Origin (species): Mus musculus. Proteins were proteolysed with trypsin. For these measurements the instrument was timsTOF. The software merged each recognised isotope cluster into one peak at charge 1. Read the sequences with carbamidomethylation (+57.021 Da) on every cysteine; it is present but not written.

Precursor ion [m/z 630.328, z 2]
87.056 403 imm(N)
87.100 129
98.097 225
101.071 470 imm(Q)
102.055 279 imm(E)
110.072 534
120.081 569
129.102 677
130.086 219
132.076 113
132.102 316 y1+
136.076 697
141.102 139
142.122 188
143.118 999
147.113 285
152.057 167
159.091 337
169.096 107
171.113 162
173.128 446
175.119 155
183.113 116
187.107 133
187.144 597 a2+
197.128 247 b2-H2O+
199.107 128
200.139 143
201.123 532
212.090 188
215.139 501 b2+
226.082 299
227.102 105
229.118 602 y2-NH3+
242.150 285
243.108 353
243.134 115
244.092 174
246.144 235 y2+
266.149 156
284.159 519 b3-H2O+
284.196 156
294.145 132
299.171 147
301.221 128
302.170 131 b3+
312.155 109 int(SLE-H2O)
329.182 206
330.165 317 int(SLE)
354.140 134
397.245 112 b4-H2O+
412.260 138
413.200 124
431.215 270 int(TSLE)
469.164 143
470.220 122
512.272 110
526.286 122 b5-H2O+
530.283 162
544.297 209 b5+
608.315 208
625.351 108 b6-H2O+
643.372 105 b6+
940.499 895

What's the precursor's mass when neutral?
From (m/z − 1.00728) × 2 we get 1258.641 Da.

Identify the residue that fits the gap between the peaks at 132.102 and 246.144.
The match is asparagine (N): gap 114.042, residue mass 114.043.

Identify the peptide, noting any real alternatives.
ITSLEVENQNL
Reliability: confident, 99%

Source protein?
Elongation factor 1-delta (Eef1d, P57776), residues 84 to 94.

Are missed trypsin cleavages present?
None.

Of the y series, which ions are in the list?
y1 and y2.